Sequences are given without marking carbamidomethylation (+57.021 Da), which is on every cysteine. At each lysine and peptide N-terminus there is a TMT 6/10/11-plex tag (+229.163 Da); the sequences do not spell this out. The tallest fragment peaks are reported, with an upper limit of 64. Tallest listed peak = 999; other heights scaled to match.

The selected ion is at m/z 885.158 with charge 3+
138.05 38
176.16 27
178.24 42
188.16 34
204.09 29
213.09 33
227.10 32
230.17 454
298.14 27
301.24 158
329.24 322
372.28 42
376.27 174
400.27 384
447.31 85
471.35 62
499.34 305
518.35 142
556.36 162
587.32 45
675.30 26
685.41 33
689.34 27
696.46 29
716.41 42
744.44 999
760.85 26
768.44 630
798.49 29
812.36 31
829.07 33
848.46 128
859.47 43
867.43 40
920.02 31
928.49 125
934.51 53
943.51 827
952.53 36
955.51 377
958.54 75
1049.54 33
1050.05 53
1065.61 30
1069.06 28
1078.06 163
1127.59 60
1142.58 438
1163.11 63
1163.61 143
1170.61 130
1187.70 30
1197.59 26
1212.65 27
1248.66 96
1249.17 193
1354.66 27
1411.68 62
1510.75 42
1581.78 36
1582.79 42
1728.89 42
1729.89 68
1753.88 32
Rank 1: VAVGPDPSLVYRPDVDPEAAK
Reliability: 99%
Modifications: only the fixed ones | Molecular formula: C114[13C]8H195N27[15N]2O36 | Calculated mass: 2652.4529 Da | Share of listed intensity explained: 78% | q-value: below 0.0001 | From protein: Inositol oxygenase (MIOX, A0ABI7ZJD1) | Location: 3-23 | Observed mass: 2652.452 Da | Residues the ladder does not order: P5-D6, P7-S8, V10-R12, P13-D14, P17-E18
Assignments:
int(PD) 213.09
int(PE) 227.10
cleaved tag 230.17
int(PEA) 298.14
a1 301.24
b1 329.24
a2 372.28
y1 376.27
b2 400.27
y2 447.31
a3 471.35
b3 499.34
y3 518.35
b4 556.36
int(PSLVYR) 716.41
y5 744.44
b6 768.44
b14^2+ 848.46
y6 859.47
b8-H2O 934.51
y15^2+ 943.51
b8 952.53
b16^2+ 955.51
y7 958.54
y17^2+ 1049.54
y17^2+ 13C 1050.05
b9 1065.61
y18-H2O^2+ 1069.06
y18^2+ 1078.06
y19^2+ 1127.59
y20^2+ 1163.11
y20^2+ 13C 1163.61
y9 1170.61

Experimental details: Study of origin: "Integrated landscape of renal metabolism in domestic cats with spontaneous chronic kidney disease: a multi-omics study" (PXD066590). The sample was obtained from Felis catus. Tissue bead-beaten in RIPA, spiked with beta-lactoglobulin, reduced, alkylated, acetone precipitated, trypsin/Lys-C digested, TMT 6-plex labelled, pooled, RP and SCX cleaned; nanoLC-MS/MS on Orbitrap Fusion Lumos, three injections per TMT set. Sample conditions: material: kidney cortex. The protease used was trypsin. Spectra were acquired on Orbitrap Fusion Lumos.